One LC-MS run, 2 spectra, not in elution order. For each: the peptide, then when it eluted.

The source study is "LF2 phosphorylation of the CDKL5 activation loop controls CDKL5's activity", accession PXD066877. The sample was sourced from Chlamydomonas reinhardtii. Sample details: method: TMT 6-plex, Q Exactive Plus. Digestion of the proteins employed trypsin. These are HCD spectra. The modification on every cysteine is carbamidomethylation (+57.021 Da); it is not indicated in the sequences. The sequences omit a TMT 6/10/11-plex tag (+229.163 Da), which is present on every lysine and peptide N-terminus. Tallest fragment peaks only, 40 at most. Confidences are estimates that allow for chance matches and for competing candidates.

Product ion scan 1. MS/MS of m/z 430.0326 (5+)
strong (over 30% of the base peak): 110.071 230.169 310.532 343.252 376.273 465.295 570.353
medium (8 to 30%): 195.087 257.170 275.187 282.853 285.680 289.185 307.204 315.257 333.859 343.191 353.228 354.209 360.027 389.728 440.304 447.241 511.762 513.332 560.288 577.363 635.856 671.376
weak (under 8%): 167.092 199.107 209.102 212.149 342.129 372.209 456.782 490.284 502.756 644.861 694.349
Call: LPHIRT(ph)PEDAHGHK
ID confidence: 99%
Peak annotations:
ion	m/z
imm H	110.071
internal-HG-CO	167.092
internal-HG	195.087
internal-AH	209.102
cleaved tag	230.169
y(2) 2+	257.170
b(5) 3+	282.853
y(3) 2+	285.680
b(3) 2+	289.185
a(1)	315.257
internal-PED	342.129
b(6) 3+	343.191
b(1)	343.252
y(4) 2+	354.209
y(1)	376.273
y(5) 2+	389.728
b(2)	440.304
y(6) 2+	447.241
b(6)-H3PO4 2+	465.295
y(7)-H2O 2+	502.756
y(7) 2+	511.762
y(2)	513.332
y(8) 2+	560.288
y(3)	570.353
b(3)	577.363
b(9)-H3PO4 2+	635.856
b(10)-H3PO4 2+	671.376
RT: 172.4 min

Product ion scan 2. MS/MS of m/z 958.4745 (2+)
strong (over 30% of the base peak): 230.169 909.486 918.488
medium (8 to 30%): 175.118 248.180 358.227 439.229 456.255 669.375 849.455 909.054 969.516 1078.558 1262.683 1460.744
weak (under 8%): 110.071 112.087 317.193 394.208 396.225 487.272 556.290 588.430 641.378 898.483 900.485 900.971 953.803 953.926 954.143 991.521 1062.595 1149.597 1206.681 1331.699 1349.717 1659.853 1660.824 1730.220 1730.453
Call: QES(ph)LASAAPAGPAPPSR
ID confidence: 99%
Peak annotations:
ion	m/z
imm R-NH3	112.087
y(1)	175.118
cleaved tag	230.169
b(1)	358.227
internal-PAGPA	394.208
y(4)-NH3	439.229
y(4)	456.255
b(2)	487.272
b(3)-H3PO4	556.290
b(4)-H3PO4	669.375
y(9)	849.455
b(7)-H3PO4	898.483
p-H3PO4 2+	909.486
b(8)-H3PO4	969.516
y(11)	991.521
y(12)	1078.558
y(13)	1149.597
y(14)	1262.683
y(15)-H3PO4	1331.699
y(16)-H3PO4	1460.744
RT: 207.8 min